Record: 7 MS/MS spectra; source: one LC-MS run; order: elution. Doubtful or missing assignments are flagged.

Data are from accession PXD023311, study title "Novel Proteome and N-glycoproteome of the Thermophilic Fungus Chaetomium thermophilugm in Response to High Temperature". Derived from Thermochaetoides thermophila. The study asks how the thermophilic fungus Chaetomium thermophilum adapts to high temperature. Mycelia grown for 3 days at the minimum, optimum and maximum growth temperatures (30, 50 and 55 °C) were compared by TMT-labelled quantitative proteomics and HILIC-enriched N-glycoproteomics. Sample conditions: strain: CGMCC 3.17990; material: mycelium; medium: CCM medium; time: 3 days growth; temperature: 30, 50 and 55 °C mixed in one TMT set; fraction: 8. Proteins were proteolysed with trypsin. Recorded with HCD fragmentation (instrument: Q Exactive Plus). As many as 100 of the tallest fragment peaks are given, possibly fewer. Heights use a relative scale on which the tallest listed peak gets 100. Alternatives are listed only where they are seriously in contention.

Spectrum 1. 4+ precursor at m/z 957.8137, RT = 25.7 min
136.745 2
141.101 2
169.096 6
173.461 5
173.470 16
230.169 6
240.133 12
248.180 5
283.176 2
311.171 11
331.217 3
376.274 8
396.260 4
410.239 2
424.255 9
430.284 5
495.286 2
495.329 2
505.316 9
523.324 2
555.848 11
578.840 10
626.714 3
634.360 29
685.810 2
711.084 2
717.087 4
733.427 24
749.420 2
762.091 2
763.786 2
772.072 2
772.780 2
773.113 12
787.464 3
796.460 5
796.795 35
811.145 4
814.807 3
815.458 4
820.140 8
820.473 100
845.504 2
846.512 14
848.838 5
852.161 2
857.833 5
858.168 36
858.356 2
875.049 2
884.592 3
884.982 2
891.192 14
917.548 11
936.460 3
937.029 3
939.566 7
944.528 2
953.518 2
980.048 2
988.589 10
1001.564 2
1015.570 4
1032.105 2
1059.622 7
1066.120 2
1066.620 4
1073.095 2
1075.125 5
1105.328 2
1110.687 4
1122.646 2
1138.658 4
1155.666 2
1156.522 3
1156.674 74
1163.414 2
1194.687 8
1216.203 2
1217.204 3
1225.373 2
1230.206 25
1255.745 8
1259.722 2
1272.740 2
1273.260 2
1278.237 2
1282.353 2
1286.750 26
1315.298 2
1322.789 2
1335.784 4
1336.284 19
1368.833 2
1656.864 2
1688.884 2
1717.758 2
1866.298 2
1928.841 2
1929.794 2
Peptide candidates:
1. [+229.1629]-TVPK[+229.1629]PEPPK[+229.1629]SEPSSPAAAIVPAAALVEEK[+229.1629] isolated at M+1	99%
Peak labels: {"141.10": "PA-CO internal", "169.10": "PA internal", "230.17": "cleaved tag", "240.13": "PAA internal", "311.17": "PAAA internal", "331.22": "b1", "376.27": "y1", "424.26": "PAAAI internal", "430.28": "b2", "505.32": "y2", "523.32": "PAAAIV internal", "555.85": "b6^2", "578.84": "y9^2", "626.71": "b11^3", "634.36": "y3", "717.09": "b14^3", "733.43": "y4", "773.11": "b16^3", "796.80": "b17^3", "820.47": "b18^3", "846.51": "y5", "858.17": "b19^3", "875.05": "b10^2", "884.59": "b4", "891.19": "b20^3", "917.55": "y6", "939.57": "b11^2", "988.59": "y7", "1059.62": "y8", "1066.12": "b14-H2O^2", "1066.62": "b14-NH3^2", "1075.13": "b14^2", "1110.69": "b6", "1138.66": "y9-H2O", "1156.67": "y9", "1194.69": "b17^2", "1230.21": "b18^2", "1255.75": "y10", "1278.24": "b19-NH3^2", "1286.75": "b19^2", "1336.28": "b20^2", "1368.83": "y11"}

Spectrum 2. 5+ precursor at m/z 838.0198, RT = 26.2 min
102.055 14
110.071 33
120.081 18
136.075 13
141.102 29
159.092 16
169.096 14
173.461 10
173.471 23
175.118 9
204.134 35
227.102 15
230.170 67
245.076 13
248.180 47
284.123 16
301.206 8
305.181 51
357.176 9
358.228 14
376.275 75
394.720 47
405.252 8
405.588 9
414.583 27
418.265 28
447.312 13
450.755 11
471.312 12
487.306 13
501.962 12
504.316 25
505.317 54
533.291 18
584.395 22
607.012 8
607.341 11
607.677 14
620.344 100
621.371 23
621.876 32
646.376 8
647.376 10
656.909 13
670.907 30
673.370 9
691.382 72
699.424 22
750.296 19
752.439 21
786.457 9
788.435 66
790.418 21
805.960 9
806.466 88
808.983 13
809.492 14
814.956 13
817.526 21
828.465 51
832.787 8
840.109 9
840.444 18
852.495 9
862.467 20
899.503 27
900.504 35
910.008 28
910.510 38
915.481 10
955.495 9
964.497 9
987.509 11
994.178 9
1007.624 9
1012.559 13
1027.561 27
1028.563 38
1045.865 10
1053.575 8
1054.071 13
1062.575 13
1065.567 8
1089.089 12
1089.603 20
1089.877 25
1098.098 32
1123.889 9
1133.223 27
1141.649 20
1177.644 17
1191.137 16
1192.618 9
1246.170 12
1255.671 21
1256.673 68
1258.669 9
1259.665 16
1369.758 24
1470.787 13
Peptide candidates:
1. [+229.1629]-AFTTK[+229.1629]PHVYISDFGTAWHPEFSSSDEPADEK[+229.1629] isolated at M+2	99%
Peak labels: {"102.06": "E immonium", "110.07": "H immonium", "120.08": "F immonium", "136.08": "Y immonium", "141.10": "PA-CO internal", "159.09": "W immonium", "169.10": "PA internal", "227.10": "PE internal", "230.17": "cleaved tag", "245.08": "DE internal", "284.12": "PAD internal", "301.21": "b1", "376.28": "y1", "394.72": "y5^2", "414.58": "b7^3", "487.31": "y2-H2O", "501.96": "b9^3", "504.32": "b5^2", "505.32": "y2", "607.01": "b12^3", "607.34": "b12^3+i", "607.68": "b12^3+2i", "620.34": "y3", "621.37": "b7^2", "621.88": "b7^2+i", "670.91": "b8^2", "673.37": "y4-H2O", "691.38": "y4", "752.44": "b9^2", "788.44": "y5", "808.98": "b10^2", "840.11": "b18^3", "840.44": "b18^3+i", "852.50": "b11^2", "910.01": "b12^2", "910.51": "b12^2+i", "915.48": "b20^3", "964.50": "b21^3", "1007.62": "b5", "1053.58": "b15-H2O^2", "1054.07": "b15-NH3^2", "1062.58": "b15^2", "1089.09": "b16-H2O^2", "1089.88": "b25^3", "1098.10": "b16^2", "1191.14": "b17^2", "1259.67": "b18^2"}

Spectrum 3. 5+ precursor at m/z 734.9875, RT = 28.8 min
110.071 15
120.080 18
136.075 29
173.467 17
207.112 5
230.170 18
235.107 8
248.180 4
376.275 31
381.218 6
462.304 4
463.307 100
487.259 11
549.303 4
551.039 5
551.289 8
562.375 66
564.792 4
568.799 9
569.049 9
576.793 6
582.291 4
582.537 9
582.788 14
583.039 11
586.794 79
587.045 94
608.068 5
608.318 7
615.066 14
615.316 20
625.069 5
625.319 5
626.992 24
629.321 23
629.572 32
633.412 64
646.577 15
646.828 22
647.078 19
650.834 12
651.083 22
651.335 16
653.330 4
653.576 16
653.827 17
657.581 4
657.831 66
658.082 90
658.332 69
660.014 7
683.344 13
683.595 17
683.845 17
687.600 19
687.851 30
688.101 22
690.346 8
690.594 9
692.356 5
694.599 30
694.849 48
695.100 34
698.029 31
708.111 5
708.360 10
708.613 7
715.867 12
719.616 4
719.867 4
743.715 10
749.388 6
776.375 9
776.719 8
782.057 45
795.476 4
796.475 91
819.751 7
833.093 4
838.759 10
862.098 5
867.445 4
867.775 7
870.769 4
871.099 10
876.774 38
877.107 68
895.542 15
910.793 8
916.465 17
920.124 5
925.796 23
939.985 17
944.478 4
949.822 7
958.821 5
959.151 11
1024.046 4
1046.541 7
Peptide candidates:
1. [+229.1629]-FPMRPDRPTWHLDVNHDLGNFVYAVSK[+229.1629] isolated at M+1	95%
Peak labels: {"110.07": "H immonium", "120.08": "F immonium", "136.08": "Y immonium", "230.17": "cleaved tag", "376.28": "y1", "381.22": "b4^2", "463.31": "y2", "487.26": "b6^2", "562.38": "y3", "626.99": "b13^3", "633.41": "y4", "660.01": "b14^3", "698.03": "b15^3", "743.72": "b16^3", "782.06": "b17^3", "796.48": "y5", "819.75": "b18^3", "838.76": "b19^3", "876.77": "b20^3", "877.11": "b20^3+i", "895.54": "y6", "925.80": "b21^3", "939.99": "b13^2", "958.82": "b22^3", "959.15": "b22^3+i", "1046.54": "b15^2"}

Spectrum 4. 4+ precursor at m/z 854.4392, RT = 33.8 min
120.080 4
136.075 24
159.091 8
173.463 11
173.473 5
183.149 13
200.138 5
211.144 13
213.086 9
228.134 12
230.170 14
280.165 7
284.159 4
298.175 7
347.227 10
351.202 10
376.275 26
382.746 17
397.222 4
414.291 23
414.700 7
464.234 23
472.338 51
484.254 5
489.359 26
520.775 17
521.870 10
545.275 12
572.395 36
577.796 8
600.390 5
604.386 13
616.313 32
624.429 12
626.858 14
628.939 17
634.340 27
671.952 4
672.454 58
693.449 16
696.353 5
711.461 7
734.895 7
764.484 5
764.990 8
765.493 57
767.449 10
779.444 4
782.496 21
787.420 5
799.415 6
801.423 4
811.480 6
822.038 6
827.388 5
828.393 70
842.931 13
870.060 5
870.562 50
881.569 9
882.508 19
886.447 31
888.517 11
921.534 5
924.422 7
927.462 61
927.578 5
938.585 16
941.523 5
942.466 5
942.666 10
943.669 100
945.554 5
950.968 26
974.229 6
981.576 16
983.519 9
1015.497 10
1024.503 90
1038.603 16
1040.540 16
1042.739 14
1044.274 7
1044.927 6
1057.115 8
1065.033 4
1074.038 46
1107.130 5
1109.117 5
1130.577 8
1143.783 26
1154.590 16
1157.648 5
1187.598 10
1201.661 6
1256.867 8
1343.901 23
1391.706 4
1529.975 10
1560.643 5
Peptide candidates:
1. [+229.1629]-AEDAPDVLNLVFESSETDRISEYDLK[+229.1629] isolated at M+1	99%
Peak labels: {"120.08": "F immonium", "136.08": "Y immonium", "230.17": "cleaved tag", "376.28": "y1", "489.36": "y2", "545.28": "b3", "604.39": "y3", "616.31": "b4", "626.86": "y8^2", "734.90": "y10^2", "767.45": "y4", "799.42": "y11^2", "828.39": "b6", "842.93": "y12^2", "886.45": "y13^2", "927.46": "b7", "950.97": "y14^2", "983.52": "y6", "1015.50": "y15-H2O^2", "1024.50": "y15^2", "1040.54": "b8", "1065.03": "y16-H2O^2", "1074.04": "y16^2", "1130.58": "y17^2", "1154.59": "b9", "1187.60": "y18^2"}

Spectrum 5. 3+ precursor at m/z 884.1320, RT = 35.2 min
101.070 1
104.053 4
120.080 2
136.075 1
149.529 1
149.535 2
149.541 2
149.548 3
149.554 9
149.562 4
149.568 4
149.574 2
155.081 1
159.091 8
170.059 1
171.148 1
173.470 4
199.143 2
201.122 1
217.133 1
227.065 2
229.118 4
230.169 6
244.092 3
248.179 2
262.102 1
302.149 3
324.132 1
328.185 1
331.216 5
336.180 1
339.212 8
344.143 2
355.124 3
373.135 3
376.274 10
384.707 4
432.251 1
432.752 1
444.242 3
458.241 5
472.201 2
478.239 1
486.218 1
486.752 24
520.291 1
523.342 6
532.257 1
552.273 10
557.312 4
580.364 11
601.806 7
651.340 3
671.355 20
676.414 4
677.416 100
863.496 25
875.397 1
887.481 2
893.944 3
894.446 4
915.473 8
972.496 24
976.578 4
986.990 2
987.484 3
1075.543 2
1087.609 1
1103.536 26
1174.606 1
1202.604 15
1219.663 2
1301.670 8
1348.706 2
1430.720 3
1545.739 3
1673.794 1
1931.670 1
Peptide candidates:
1. [+229.1629]-TPENPFGMVVEDQLWPGFK[+229.1629] isolated at M+1	99%
Peak labels: {"101.07": "Q immonium", "104.05": "M immonium", "120.08": "F immonium", "155.08": "PG internal", "159.09": "W immonium", "171.15": "VV-CO internal", "199.14": "VV internal", "201.12": "VE-CO internal", "229.12": "VE internal", "230.17": "cleaved tag", "244.09": "EN internal", "302.15": "PFG internal", "328.19": "VVE internal", "331.22": "b1", "339.21": "y4^2", "344.14": "VED internal", "355.12": "EDQ-H2O internal", "373.14": "EDQ internal", "376.27": "y1", "432.25": "y5^2", "432.75": "y5^2+i", "472.20": "VEDQ internal", "486.22": "EDQL internal", "523.34": "y2", "532.26": "PFGMV internal", "557.31": "b3", "580.36": "y3", "671.36": "b4", "677.42": "y4", "863.50": "y5", "887.48": "a6", "915.47": "b6", "972.50": "b7", "976.58": "y6", "1075.54": "a8", "1087.61": "y7-NH3", "1103.54": "b8", "1174.61": "a9", "1202.60": "b9", "1219.66": "y8", "1301.67": "b10", "1348.71": "y9", "1430.72": "b11", "1545.74": "b12", "1673.79": "b13"}

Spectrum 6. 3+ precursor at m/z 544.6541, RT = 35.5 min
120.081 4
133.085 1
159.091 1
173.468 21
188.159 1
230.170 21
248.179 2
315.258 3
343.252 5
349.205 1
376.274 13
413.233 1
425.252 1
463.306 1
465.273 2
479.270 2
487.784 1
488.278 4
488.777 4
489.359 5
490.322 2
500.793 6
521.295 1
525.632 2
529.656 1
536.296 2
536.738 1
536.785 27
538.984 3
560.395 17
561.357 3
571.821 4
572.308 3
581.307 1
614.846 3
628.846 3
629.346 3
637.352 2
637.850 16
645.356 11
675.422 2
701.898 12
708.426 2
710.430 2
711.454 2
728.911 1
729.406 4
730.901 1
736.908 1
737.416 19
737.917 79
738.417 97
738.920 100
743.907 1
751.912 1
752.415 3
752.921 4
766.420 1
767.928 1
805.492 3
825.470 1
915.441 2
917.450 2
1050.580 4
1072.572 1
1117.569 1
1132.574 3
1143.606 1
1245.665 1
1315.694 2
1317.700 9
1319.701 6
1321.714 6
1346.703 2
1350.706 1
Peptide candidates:
1. [+229.1629]-LFAFVQDALK[+229.1629] plus a sodium ion in place of a proton (+21.982 Da), site not determined	40%
2. other	60%
Peak labels: {"120.08": "F immonium", "230.17": "cleaved tag", "315.26": "a1", "343.25": "b1", "349.21": "y4^2", "376.27": "y1", "413.23": "y5^2", "489.36": "y2", "490.32": "b2", "536.30": "y7^2", "538.98": "prec-NH3^3", "560.40": "y3", "561.36": "b3", "571.82": "y8^2", "645.36": "y9^2", "708.43": "b4", "825.47": "y5", "1072.57": "b7", "1143.61": "b8"}

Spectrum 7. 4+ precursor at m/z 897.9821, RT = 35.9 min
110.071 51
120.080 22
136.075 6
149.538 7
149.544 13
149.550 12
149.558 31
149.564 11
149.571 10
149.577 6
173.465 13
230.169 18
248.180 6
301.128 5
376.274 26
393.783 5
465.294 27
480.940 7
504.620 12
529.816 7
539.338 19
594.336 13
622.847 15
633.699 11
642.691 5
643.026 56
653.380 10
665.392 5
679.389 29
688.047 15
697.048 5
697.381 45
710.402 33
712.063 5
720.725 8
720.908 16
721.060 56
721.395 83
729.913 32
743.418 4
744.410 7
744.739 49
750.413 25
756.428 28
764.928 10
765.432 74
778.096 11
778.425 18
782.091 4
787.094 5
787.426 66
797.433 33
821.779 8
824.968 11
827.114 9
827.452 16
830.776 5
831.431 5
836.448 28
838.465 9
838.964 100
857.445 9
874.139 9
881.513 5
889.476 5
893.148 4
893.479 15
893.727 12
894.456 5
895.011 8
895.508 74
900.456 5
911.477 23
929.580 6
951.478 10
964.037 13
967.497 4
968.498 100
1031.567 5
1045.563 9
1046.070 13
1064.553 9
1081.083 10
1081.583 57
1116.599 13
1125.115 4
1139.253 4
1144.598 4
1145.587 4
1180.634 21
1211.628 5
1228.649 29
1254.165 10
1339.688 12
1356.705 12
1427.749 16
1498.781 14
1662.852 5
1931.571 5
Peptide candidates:
1. [+229.1629]-K[+229.1629]AGVDEEGLTAFLHYAAQFLGNSGNYK[+229.1629] isolated at M+1	99%
Peak labels: {"110.07": "H immonium", "120.08": "F immonium", "136.08": "Y immonium", "230.17": "cleaved tag", "301.13": "HY internal", "376.27": "y1", "465.29": "b5^2", "529.82": "b6^2", "539.34": "y2", "594.34": "b7^2", "622.85": "b8^2", "643.03": "b14^3", "653.38": "y3", "679.39": "b9^2", "697.38": "b15^3", "710.40": "y4", "720.91": "b10-H2O^2", "721.06": "b16^3", "721.40": "b10-NH3^2", "729.91": "b10^2", "744.74": "b17^3", "756.43": "b11-H2O^2", "765.43": "b11^2", "787.43": "b18^3", "797.43": "y5", "831.43": "y13^2", "836.45": "b19^3", "838.96": "b12^2", "874.14": "b20^3", "893.15": "b21^3", "893.48": "prec-NH3^4", "893.73": "prec-NH3^4+i", "894.46": "y6-NH3", "895.51": "b13^2", "911.48": "y6", "929.58": "b5", "951.48": "y7-NH3", "964.04": "b14^2", "968.50": "y7", "1045.56": "b15^2", "1046.07": "b15^2+i", "1064.55": "y8-NH3", "1081.08": "b16^2", "1081.58": "y8", "1116.60": "b17^2", "1180.63": "b18^2", "1211.63": "y9-NH3", "1228.65": "y9", "1254.17": "b19^2", "1339.69": "y10-NH3", "1356.71": "y10", "1427.75": "y11", "1498.78": "y12"}